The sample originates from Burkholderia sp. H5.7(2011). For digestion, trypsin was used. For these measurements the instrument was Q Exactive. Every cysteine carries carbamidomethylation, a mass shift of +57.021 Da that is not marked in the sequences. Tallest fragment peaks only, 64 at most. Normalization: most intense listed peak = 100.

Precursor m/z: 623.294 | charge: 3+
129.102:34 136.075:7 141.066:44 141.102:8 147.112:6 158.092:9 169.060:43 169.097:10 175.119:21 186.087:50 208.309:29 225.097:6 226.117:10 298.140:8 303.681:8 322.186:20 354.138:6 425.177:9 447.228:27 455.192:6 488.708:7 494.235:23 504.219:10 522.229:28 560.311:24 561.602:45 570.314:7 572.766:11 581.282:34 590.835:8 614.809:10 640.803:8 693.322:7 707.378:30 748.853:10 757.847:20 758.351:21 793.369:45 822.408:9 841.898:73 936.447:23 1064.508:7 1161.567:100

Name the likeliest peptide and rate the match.
ANPAESHPQNDFINSAR
Confidence: very high

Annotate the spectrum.
175.119: y_1; 447.228: y_4; 560.311: y_5; 707.378: y_6; 822.408: y_7; 936.447: y_8; 1064.508: y_9; 1161.567: y_10; 581.282: y_10^2; 693.322: y_12^2; 757.847: y_13^2; 793.369: y_14^2; 841.898: y_15^2; 561.602: y_15^3; 186.087: b_2; 572.766: y_10-NH3^2; 640.803: y_11-H2O^2; 748.853: y_13-H2O^2; 169.060: b_2-NH3; 158.092: a_2; 141.102: int(PA-CO); 169.097: int(PA); 225.097: int(SH); 226.117: int(PQ); 298.140: int(PAE); 354.138: int(ESH); 425.177: int(AESH); 522.229: int(PAESH); 758.351: y_13^2+i